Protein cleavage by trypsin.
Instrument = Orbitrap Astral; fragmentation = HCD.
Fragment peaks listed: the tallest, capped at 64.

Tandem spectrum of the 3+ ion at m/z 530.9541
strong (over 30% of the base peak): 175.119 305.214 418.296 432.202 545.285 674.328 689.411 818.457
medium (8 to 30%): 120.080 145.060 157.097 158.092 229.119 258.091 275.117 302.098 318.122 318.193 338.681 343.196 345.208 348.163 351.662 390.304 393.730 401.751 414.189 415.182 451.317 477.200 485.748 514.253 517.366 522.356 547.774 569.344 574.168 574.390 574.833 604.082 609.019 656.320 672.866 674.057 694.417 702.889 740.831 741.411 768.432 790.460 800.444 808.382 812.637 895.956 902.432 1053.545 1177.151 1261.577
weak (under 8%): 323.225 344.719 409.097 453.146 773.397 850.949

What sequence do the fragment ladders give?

Precursor (3+) at m/z 530.9541: neutral mass 1589.840 Da.

y-ion series, C-terminus onward, starting at 19.018 (water plus a proton):
y1 175.119: +156.101 = R
y3 432.202: +257.083 = possibly C(+57.02) + P, or E + Q
y4 545.285: +113.083 = L/I
y5 674.328: +129.043 = E
y6 773.397: +99.069 = V
y7 902.432: +129.035 = E
Subtracting the last y ion from MH+: 688.42 = a stretch that the mass alone does not identify

b series, read from the N-terminus, beginning at a proton (1.007):
b1 418.296: +417.289 = L/I with the terminal +304.21
b2 517.366: +99.070 = V
b3 574.390: +57.024 = G
b4 689.411: +115.021 = D
b5 818.457: +129.046 = E

Sequence with mass gaps: [+304.2071]-LVGDEVEL{257.083}R. Each L may be isoleucine.

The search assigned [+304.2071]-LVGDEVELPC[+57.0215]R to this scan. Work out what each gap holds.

Gap 257.083 -> PC[+57.0215] (257.083)
Whole peptide: calculated 1589.841 Da, measured 1589.840.

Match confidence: 99%
Labelled peaks: 818.457 [b5], 432.202 [y3], 689.411 [b4], 674.328 [y5], 545.285 [y4], 418.296 [b1], 175.119 [y1], 305.214 [whole tag], 517.366 [b2], 318.122 [y2-17], 415.182 [y3-17], 800.444 [b5-18], 574.390 [b3], 790.460 [a5], 229.119 [internal EV], 258.091 [internal PC[+57.0215]], 157.097 [internal VG], 158.092 [y1-17], 656.320 [y5-18], 390.304 [a1], 302.098 [internal GDE], 902.432 [y7], 414.189 [y3-18], 773.397 [y6]